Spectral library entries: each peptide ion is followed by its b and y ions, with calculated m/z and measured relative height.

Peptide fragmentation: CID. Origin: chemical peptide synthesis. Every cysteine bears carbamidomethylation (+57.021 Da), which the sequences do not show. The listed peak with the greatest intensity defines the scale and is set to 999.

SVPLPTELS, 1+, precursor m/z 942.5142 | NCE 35
```text
    m/z 284.160, Int. 2 b3
    m/z 348.177, Int. 3 y3
    m/z 397.245, Int. 9 b4
    m/z 449.224, Int. 2 y4
    m/z 494.297, Int. 3 b5
    m/z 546.277, Int. 419 y5
    m/z 595.345, Int. 5 b6
    m/z 659.361, Int. 7 y6
    m/z 724.388, Int. 35 b7
    m/z 756.414, Int. 999 y7
    m/z 837.472, Int. 61 b8
    m/z 855.482, Int. 3 y8
```

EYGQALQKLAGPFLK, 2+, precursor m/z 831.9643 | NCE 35
```text
    m/z 260.197, Int. 81 y2
    m/z 293.113, Int. 32 b2
    m/z 350.135, Int. 42 b3
    m/z 373.234, Int. 44 y7++
    m/z 407.265, Int. 44 y3
    m/z 437.281, Int. 8 y8++
    m/z 478.193, Int. 100 b4
    m/z 501.311, Int. 39 y9++
    m/z 504.318, Int. 451 y4
    m/z 516.280, Int. 31 b9++
    m/z 549.230, Int. 126 b5
    m/z 551.798, Int. 25 b10++
    m/z 557.853, Int. 30 y10++
    m/z 561.340, Int. 936 y5
    m/z 580.309, Int. 19 b11++
    m/z 593.371, Int. 75 y11++
    m/z 628.835, Int. 69 b12++
    m/z 632.377, Int. 838 y6
    m/z 657.401, Int. 196 y12++
    m/z 662.314, Int. 188 b6
    m/z 685.911, Int. 952 y13++
    m/z 702.370, Int. 80 b13++
    m/z 745.461, Int. 758 y7
    m/z 758.912, Int. 52 b14++
    m/z 767.443, Int. 999 y14++
    m/z 790.373, Int. 202 b7
    m/z 873.556, Int. 653 y8
    m/z 918.468, Int. 98 b8
    m/z 1001.614, Int. 594 y9
    m/z 1031.552, Int. 326 b9
    m/z 1102.589, Int. 595 b10
    m/z 1114.698, Int. 725 y10
    m/z 1159.611, Int. 223 b11
    m/z 1185.735, Int. 721 y11
    m/z 1256.663, Int. 370 b12
    m/z 1313.794, Int. 32 y12
    m/z 1370.815, Int. 191 y13
    m/z 1403.732, Int. 64 b13
    m/z 1516.816, Int. 126 b14
    m/z 1533.879, Int. 3 y14
```

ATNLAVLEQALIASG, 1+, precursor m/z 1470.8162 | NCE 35
```text
    m/z 471.256, Int. 1 b5
    m/z 570.325, Int. 2 b6
    m/z 659.372, Int. 1 y7
    m/z 683.409, Int. 8 b7
    m/z 788.415, Int. 4 y8
    m/z 812.451, Int. 16 b8
    m/z 901.499, Int. 5 y9
    m/z 940.510, Int. 26 b9
    m/z 1000.567, Int. 2 y10
    m/z 1011.547, Int. 132 b10
    m/z 1071.604, Int. 3 y11
    m/z 1124.631, Int. 372 b11
    m/z 1184.688, Int. 3 y12
    m/z 1237.715, Int. 999 b12
    m/z 1298.731, Int. 3 y13
    m/z 1308.752, Int. 787 b13
    m/z 1395.784, Int. 705 b14
    m/z 1399.779, Int. 1 y14
```

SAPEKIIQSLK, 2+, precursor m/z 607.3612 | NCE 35
```text
    m/z 256.129, Int. 2 b3
    m/z 257.137, Int. 1 b5++
    m/z 260.197, Int. 5 y2
    m/z 347.229, Int. 22 y3
    m/z 351.231, Int. 1 y6++
    m/z 385.172, Int. 5 b4
    m/z 415.279, Int. 15 y7++
    m/z 434.250, Int. 1 b8++
    m/z 475.287, Int. 24 y4
    m/z 477.766, Int. 2 b9++
    m/z 479.800, Int. 9 y8++
    m/z 513.267, Int. 5 b5
    m/z 528.327, Int. 999 y9++
    m/z 534.308, Int. 2 b10++
    m/z 563.845, Int. 33 y10++
    m/z 588.372, Int. 64 y5
    m/z 626.351, Int. 18 b6
    m/z 701.456, Int. 91 y6
    m/z 739.435, Int. 14 b7
    m/z 829.551, Int. 84 y7
    m/z 867.493, Int. 11 b8
    m/z 954.525, Int. 7 b9
    m/z 958.593, Int. 22 y8
    m/z 1055.646, Int. 49 y9
    m/z 1067.609, Int. 15 b10
    m/z 1126.683, Int. 1 y10
```

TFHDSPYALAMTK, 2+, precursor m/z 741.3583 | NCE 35
```text
    m/z 248.160, Int. 16 y2
    m/z 249.123, Int. 5 b2
    m/z 343.151, Int. 3 b6++
    m/z 379.201, Int. 25 y3
    m/z 386.182, Int. 57 b3
    m/z 399.215, Int. 1 y7++
    m/z 450.238, Int. 43 y4
    m/z 460.201, Int. 3 b8++
    m/z 491.257, Int. 2 y9++
    m/z 501.209, Int. 61 b4
    m/z 516.743, Int. 11 b9++
    m/z 552.261, Int. 19 b10++
    m/z 563.322, Int. 26 y5
    m/z 588.241, Int. 70 b5
    m/z 617.300, Int. 999 y11++
    m/z 617.782, Int. 999 b11++
    m/z 634.359, Int. 17 y6
    m/z 668.306, Int. 18 b12++
    m/z 685.294, Int. 9 b6
    m/z 690.834, Int. 59 y12++
    m/z 797.423, Int. 9 y7
    m/z 848.357, Int. 11 b7
    m/z 894.475, Int. 173 y8
    m/z 919.394, Int. 19 b8
    m/z 981.507, Int. 176 y9
    m/z 1032.479, Int. 42 b9
    m/z 1096.534, Int. 213 y10
    m/z 1103.516, Int. 40 b10
    m/z 1233.593, Int. 36 y11
    m/z 1234.556, Int. 47 b11
    m/z 1335.604, Int. 12 b12
```

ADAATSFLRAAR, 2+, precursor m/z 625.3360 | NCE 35
```text
    m/z 175.119, Int. 2 y1
    m/z 187.071, Int. 4 b2
    m/z 246.156, Int. 4 y2
    m/z 258.108, Int. 16 b3
    m/z 317.193, Int. 13 y3
    m/z 329.146, Int. 5 b4
    m/z 367.227, Int. 4 y6++
    m/z 410.743, Int. 6 y7++
    m/z 430.193, Int. 5 b5
    m/z 461.267, Int. 8 y8++
    m/z 467.243, Int. 1 b9++
    m/z 473.294, Int. 5 y4
    m/z 496.785, Int. 13 y9++
    m/z 502.762, Int. 7 b10++
    m/z 517.225, Int. 9 b6
    m/z 532.304, Int. 999 y10++
    m/z 538.280, Int. 2 b11++
    m/z 586.378, Int. 14 y5
    m/z 589.817, Int. 8 y11++
    m/z 664.294, Int. 4 b7
    m/z 733.447, Int. 4 y6
    m/z 777.378, Int. 4 b8
    m/z 820.479, Int. 6 y7
    m/z 921.526, Int. 6 y8
    m/z 933.479, Int. 12 b9
    m/z 992.564, Int. 1 y9
    m/z 1004.516, Int. 7 b10
    m/z 1063.601, Int. 1 y10
    m/z 1075.553, Int. 43 b11
    m/z 1178.628, Int. 1 y11
```

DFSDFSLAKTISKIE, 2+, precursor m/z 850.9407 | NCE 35
```text
    m/z 261.145, Int. 30 y2
    m/z 263.103, Int. 37 b2
    m/z 350.135, Int. 39 b3
    m/z 389.239, Int. 42 y3
    m/z 445.271, Int. 16 y8++
    m/z 465.162, Int. 84 b4
    m/z 476.271, Int. 120 y4
    m/z 545.329, Int. 32 y10++
    m/z 589.356, Int. 53 y5
    m/z 612.230, Int. 93 b5
    m/z 613.309, Int. 20 b11++
    m/z 618.864, Int. 219 y11++
    m/z 676.377, Int. 50 y12++
    m/z 690.403, Int. 142 y6
    m/z 699.262, Int. 65 b6
    m/z 719.893, Int. 219 y13++
    m/z 720.872, Int. 52 b13++
    m/z 777.414, Int. 999 b14++
    m/z 793.427, Int. 372 y14++
    m/z 812.346, Int. 93 b7
    m/z 818.498, Int. 192 y7
    m/z 883.383, Int. 149 b8
    m/z 889.535, Int. 201 y8
    m/z 1002.619, Int. 96 y9
    m/z 1011.478, Int. 27 b9
    m/z 1089.651, Int. 246 y10
    m/z 1112.526, Int. 94 b10
    m/z 1225.610, Int. 244 b11
    m/z 1236.720, Int. 89 y11
    m/z 1312.642, Int. 161 b12
    m/z 1351.747, Int. 24 y12
    m/z 1438.779, Int. 19 y13
    m/z 1440.737, Int. 138 b13
    m/z 1553.821, Int. 3 b14
```

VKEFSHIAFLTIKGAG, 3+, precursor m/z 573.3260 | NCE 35
```text
    m/z 166.600, Int. 7 y4++
    m/z 204.098, Int. 31 y3
    m/z 223.142, Int. 5 y5++
    m/z 228.171, Int. 134 b2
    m/z 273.666, Int. 33 y6++
    m/z 296.160, Int. 10 b5++
    m/z 330.208, Int. 36 y7++
    m/z 332.193, Int. 226 y4
    m/z 357.213, Int. 110 b3
    m/z 364.690, Int. 120 b6++
    m/z 421.232, Int. 328 b7++
    m/z 439.261, Int. 58 y9++
    m/z 445.277, Int. 303 y5
    m/z 456.751, Int. 555 b8++
    m/z 495.803, Int. 166 y10++
    m/z 504.282, Int. 77 b4
    m/z 530.285, Int. 763 b9++
    m/z 546.325, Int. 993 y6
    m/z 564.332, Int. 672 y11++
    m/z 586.827, Int. 455 b10++
    m/z 591.314, Int. 42 b5
    m/z 607.848, Int. 92 y12++
    m/z 637.351, Int. 263 b11++
    m/z 659.409, Int. 523 y7
    m/z 681.382, Int. 204 y13++
    m/z 693.893, Int. 175 b12++
    m/z 728.373, Int. 431 b6
    m/z 745.904, Int. 999 y14++
    m/z 757.940, Int. 149 b13++
    m/z 786.451, Int. 95 b14++
    m/z 806.477, Int. 753 y8
    m/z 809.951, Int. 121 y15++
    m/z 821.969, Int. 115 b15++
    m/z 841.457, Int. 169 b7
    m/z 877.514, Int. 514 y9
    m/z 912.494, Int. 96 b8
    m/z 990.598, Int. 52 y10
    m/z 1059.562, Int. 41 b9
    m/z 1127.657, Int. 5 y11
    m/z 1172.646, Int. 11 b10
    m/z 1214.689, Int. 3 y12
    m/z 1273.694, Int. 7 b11
    m/z 1386.778, Int. 9 b12
```

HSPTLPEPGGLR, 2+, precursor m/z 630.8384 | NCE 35
```text
    m/z 225.098, Int. 309 b2
    m/z 317.171, Int. 2 b6++
    m/z 322.151, Int. 1 b3
    m/z 345.224, Int. 7 y3
    m/z 363.201, Int. 19 y7++
    m/z 402.246, Int. 4 y4
    m/z 419.743, Int. 4 y8++
    m/z 423.199, Int. 10 b4
    m/z 430.219, Int. 2 b8++
    m/z 470.267, Int. 5 y9++
    m/z 487.241, Int. 6 b10++
    m/z 499.299, Int. 199 y5
    m/z 518.793, Int. 182 y10++
    m/z 536.283, Int. 122 b5
    m/z 562.309, Int. 91 y11++
    m/z 725.394, Int. 420 y7
    m/z 762.378, Int. 83 b7
    m/z 838.478, Int. 32 y8
    m/z 859.431, Int. 2 b8
    m/z 916.452, Int. 1 b9
    m/z 939.526, Int. 26 y9
    m/z 973.474, Int. 2 b10
    m/z 1036.579, Int. 999 y10
    m/z 1086.558, Int. 6 b11
    m/z 1123.611, Int. 73 y11
```

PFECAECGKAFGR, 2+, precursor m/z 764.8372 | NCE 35
```text
    m/z 232.140, Int. 158 y2
    m/z 245.128, Int. 199 b2
    m/z 318.185, Int. 17 y6++
    m/z 374.171, Int. 533 b3
    m/z 379.209, Int. 372 y3
    m/z 398.200, Int. 28 y7++
    m/z 450.246, Int. 942 y4
    m/z 498.240, Int. 70 y9++
    m/z 534.202, Int. 291 b4
    m/z 540.218, Int. 29 b9++
    m/z 575.736, Int. 44 b10++
    m/z 578.255, Int. 478 y10++
    m/z 578.341, Int. 478 y5
    m/z 605.239, Int. 221 b5
    m/z 635.362, Int. 742 y6
    m/z 642.777, Int. 989 y11++
    m/z 649.271, Int. 20 b11++
    m/z 677.781, Int. 42 b12++
    m/z 716.311, Int. 999 y12++
    m/z 734.281, Int. 847 b6
    m/z 795.393, Int. 969 y7
    m/z 894.312, Int. 171 b7
    m/z 924.436, Int. 786 y8
    m/z 951.333, Int. 112 b8
    m/z 995.473, Int. 673 y9
    m/z 1079.428, Int. 329 b9
    m/z 1150.466, Int. 193 b10
    m/z 1155.503, Int. 622 y10
    m/z 1284.546, Int. 463 y11
    m/z 1297.534, Int. 269 b11
    m/z 1354.555, Int. 105 b12
    m/z 1431.614, Int. 38 y12
```

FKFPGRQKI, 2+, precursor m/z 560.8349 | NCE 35
```text
    m/z 260.197, Int. 18 y2
    m/z 276.171, Int. 383 b2
    m/z 289.160, Int. 1 b5++
    m/z 301.193, Int. 7 y5++
    m/z 349.719, Int. 29 y6++
    m/z 367.211, Int. 13 b6++
    m/z 388.255, Int. 7 y3
    m/z 423.239, Int. 689 b3
    m/z 423.253, Int. 689 y7++
    m/z 431.240, Int. 15 b7++
    m/z 487.301, Int. 80 y8++
    m/z 495.288, Int. 376 b8++
    m/z 520.292, Int. 20 b4
    m/z 544.357, Int. 78 y4
    m/z 601.378, Int. 43 y5
    m/z 698.431, Int. 999 y6
    m/z 733.414, Int. 28 b6
    m/z 845.499, Int. 691 y7
    m/z 861.473, Int. 14 b7
    m/z 973.594, Int. 5 y8
    m/z 989.568, Int. 6 b8
```